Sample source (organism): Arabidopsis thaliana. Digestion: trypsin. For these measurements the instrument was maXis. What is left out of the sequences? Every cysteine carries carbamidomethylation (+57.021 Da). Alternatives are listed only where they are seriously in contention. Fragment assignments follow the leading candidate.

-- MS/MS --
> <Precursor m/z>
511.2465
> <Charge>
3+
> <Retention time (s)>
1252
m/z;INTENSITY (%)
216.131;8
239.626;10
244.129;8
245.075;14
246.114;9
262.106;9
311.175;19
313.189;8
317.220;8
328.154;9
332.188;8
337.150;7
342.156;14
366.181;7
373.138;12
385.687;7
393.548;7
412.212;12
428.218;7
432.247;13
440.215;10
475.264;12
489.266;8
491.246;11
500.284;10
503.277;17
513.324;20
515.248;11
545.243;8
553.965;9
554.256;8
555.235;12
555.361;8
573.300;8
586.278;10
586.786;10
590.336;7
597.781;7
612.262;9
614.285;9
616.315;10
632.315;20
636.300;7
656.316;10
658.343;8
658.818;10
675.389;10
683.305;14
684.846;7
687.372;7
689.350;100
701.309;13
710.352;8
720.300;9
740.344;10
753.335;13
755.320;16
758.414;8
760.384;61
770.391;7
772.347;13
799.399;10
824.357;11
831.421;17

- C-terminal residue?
  Lysine, written K.

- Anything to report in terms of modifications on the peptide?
  No.

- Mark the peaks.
  317.220 [y3], 432.247 [y4], 503.277 [y5], 632.315 [y6], 689.350 [y7], 760.384 [y8], 831.421 [y9], 701.309 [b6], 772.347 [b7], 311.175 [b3-NH3], 440.215 [b4-NH3], 554.256 [b5-H2O], 555.235 [b5-NH3], 683.305 [b6-H2O], 342.156 [b6-H2O++], 755.320 [b7-NH3], 245.075 [int. ED], 373.138 [int. GEAD]

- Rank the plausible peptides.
  QKAEDEAAGEADGLK
Est. probability: 0.99

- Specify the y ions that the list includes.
  y3, y4, y5, y6, y7, y8 and y9.

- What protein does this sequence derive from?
  Calnexin homolog 2 (At5g07340, Q38798), residues 414 to 428 (not unique: other genes encoding it, 2).